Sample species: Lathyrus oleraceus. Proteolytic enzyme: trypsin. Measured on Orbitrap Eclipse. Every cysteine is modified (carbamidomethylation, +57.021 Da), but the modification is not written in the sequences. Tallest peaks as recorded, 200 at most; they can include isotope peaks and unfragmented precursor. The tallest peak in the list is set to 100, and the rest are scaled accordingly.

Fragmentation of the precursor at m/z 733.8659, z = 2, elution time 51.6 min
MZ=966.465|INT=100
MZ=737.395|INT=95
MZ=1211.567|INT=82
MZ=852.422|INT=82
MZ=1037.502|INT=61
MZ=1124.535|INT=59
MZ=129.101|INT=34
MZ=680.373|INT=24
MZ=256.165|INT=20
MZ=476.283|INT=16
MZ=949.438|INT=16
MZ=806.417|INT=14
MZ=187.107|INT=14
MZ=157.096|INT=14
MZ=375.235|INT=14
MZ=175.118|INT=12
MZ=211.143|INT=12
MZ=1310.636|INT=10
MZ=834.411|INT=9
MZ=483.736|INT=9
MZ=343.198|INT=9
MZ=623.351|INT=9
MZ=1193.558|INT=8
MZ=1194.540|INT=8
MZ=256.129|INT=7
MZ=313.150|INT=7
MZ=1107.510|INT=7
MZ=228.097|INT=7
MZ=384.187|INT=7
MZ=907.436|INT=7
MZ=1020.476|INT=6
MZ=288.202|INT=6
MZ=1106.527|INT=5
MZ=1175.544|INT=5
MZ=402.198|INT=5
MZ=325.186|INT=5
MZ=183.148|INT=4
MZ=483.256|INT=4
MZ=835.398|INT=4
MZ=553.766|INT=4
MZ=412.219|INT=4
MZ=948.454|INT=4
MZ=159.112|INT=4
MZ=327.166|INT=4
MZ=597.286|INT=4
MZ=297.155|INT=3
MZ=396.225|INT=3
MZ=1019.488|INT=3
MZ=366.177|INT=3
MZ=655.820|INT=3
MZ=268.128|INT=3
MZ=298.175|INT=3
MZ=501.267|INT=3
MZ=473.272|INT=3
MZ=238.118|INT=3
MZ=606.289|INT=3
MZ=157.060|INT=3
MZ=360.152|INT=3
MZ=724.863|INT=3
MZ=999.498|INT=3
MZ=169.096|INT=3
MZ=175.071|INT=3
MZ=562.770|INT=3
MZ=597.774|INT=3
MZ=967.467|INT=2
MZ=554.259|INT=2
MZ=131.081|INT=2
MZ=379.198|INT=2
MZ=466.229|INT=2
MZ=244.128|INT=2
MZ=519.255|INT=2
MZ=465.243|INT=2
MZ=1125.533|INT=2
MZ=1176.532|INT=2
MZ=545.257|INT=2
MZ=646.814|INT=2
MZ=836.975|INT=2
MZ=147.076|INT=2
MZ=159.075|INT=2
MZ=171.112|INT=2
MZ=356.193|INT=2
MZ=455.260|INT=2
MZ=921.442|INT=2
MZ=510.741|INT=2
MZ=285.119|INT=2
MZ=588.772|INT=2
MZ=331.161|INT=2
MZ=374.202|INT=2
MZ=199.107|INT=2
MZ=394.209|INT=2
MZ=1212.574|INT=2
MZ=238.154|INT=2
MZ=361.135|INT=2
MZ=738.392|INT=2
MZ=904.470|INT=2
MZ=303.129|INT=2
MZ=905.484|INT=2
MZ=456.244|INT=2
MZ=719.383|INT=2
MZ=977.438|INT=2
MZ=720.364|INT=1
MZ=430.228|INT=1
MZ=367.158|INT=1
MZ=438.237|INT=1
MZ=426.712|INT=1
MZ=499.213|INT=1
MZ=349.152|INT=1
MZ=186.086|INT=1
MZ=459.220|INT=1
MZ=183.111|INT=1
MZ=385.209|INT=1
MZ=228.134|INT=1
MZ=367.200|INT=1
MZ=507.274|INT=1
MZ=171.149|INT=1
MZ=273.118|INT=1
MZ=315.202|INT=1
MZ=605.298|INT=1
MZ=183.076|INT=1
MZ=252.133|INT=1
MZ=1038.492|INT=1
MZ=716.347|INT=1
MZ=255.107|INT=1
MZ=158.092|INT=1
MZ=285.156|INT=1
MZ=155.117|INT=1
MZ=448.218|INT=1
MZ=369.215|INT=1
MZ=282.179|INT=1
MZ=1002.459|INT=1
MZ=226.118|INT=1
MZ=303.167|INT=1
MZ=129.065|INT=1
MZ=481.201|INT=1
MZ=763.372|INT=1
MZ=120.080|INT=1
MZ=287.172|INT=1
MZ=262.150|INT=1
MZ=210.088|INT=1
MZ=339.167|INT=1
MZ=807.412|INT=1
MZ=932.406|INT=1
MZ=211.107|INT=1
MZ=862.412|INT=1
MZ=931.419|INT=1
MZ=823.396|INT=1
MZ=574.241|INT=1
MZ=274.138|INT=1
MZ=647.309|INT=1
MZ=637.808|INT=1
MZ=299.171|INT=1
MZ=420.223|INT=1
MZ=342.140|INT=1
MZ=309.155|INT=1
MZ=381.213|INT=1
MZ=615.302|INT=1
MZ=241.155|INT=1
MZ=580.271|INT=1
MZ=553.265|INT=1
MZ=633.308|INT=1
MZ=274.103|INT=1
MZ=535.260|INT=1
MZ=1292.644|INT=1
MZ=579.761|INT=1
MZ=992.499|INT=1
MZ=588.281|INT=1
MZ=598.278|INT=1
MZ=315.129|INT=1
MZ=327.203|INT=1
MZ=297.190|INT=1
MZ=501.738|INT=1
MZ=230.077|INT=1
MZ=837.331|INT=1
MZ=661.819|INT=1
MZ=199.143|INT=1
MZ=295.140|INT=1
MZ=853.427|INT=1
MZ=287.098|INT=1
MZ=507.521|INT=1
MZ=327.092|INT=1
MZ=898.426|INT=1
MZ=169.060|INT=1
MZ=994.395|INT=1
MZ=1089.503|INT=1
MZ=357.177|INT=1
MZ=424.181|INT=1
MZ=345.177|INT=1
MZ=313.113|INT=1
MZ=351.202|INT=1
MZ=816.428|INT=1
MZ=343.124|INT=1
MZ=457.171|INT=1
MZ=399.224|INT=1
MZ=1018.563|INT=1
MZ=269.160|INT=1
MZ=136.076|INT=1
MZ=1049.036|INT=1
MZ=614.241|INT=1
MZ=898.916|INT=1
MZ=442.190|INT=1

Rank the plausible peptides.
GVVSSANN(deam)GGFTSIR (near certain, 99%)

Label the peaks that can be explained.
- 120.080: imm(F)
- 129.101: a2+
- 131.081: int(SA-CO)
- 147.076: int(SS-CO)
- 157.060: int(SS-H2O)
- 157.096: b2+
- 158.092: y1-NH3+
- 159.075: int(SA)
- 159.112: int(VS-CO)
- 169.096: int(VS-H2O)
- 171.149: int(VV-CO)
- 175.071: int(SS)
- 175.118: y1+
- 186.086: int(AN)
- 187.107: int(VS)
- 199.143: int(VV)
- 230.077: int(NN(deam))
- 238.154: b3-H2O+
- 255.107: int(SAN-H2O)
- 256.129: int(VSS-H2O)
- 256.165: b3+
- 273.118: int(SAN)
- 274.138: int(VSS)
- 287.098: int(NN(deam)G)
- 288.202: y2+
- 315.202: a4+
- 325.186: b4-H2O+
- 343.198: b4+
- 345.177: int(VSSA)
- 360.152: int(SSAN)
- 375.235: y3+
- 412.219: b5-H2O+
- 426.712: y8++
- 430.228: b5+
- 473.272: a6+
- 476.283: y4+
- 483.256: b6-H2O+
- 483.736: y9++
- 501.267: b6+
- 510.741: y10-NH3++
- 519.255: y10++
- 553.766: y11-H2O++
- 554.259: y11-NH3++
- 562.770: y11++
- 597.286: y12-H2O++
- 597.774: y12-NH3++
- 598.278: y12-NH3++ iso1
- 606.289: y12++
- 623.351: y5+
- 646.814: y13-H2O++
- 655.820: y13++
- 680.373: y6+
- 719.383: y7-H2O+
- 720.364: y7-NH3+
- 724.863: parent-H2O++
- 737.395: y7+
- 738.392: y7+ iso1
- 834.411: y8-H2O+
- 835.398: y8-NH3+
- 852.422: y8+
- 853.427: y8+ iso1
- 948.454: y9-H2O+
- 949.438: y9-NH3+
- 966.465: y9+
- 967.467: y9+ iso1
- 1019.488: y10-H2O+
- 1020.476: y10-NH3+
- 1037.502: y10+
- 1106.527: y11-H2O+
- 1107.510: y11-NH3+
- 1124.535: y11+
- 1125.533: y11+ iso1
- 1193.558: y12-H2O+
- 1194.540: y12-NH3+
- 1211.567: y12+
- 1212.574: y12+ iso1
- 1310.636: y13+

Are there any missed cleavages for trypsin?
No.

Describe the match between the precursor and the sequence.
The deviation from the calculated m/z of 733.8653 is +0.8 ppm.

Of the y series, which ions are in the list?
y1, y2, y3, y4, y5, y6, y7, y8, y9, y10, y11, y12 and y13.